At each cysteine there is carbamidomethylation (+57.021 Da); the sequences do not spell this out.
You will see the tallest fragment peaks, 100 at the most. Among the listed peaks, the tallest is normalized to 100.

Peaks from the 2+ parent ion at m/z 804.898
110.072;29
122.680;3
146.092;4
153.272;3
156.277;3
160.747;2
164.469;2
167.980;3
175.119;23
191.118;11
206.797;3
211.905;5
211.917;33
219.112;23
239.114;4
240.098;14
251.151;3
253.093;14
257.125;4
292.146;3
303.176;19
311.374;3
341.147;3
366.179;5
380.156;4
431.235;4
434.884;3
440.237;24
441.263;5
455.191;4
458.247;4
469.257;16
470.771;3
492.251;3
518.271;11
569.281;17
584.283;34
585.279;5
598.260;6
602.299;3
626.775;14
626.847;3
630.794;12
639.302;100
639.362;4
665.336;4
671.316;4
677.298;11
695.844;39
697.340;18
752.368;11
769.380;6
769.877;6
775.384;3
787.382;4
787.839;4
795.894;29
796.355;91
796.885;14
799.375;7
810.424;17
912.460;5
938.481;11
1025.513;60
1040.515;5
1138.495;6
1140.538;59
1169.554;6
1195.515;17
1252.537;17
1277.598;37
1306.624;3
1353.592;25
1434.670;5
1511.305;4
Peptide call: AFIHDSQLQEHQR, near certain
Modified residues: none; Molecular formula: C69H105N23O22; Stretches of unproven order: none
Peaks accounted for:
ion	m/z
immonium H	110.072
y1	175.119
a2	191.118
b2	219.112
IH internal	251.151
HD internal	253.093
y2	303.176
IHD internal	366.179
y3	440.237
a4	441.263
b4	469.257
y4	569.281
b5	584.283
b10++	585.279
y10-NH3++	630.794
y10++	639.302
b6	671.316
y11++	695.844
y5	697.340
y12++	769.380
y12++ isotope	769.877
p-H2O++	795.894
b7	799.375
y6	810.424
b8	912.460
y7	938.481
y8	1025.513
b9	1040.515
y9	1140.538
b10	1169.554
y10	1277.598
b11	1306.624
b12	1434.670

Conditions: Sample organism: Homo sapiens. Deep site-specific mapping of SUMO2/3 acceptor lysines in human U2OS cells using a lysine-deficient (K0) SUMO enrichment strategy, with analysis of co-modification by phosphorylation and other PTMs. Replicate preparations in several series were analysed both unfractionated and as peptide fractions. Experimental condition: strain: U2OS; material: cells; method: Q Exactive HF; fraction: F2. Enzymatic digestion was performed using trypsin. The technique used to fragment the peptides was HCD.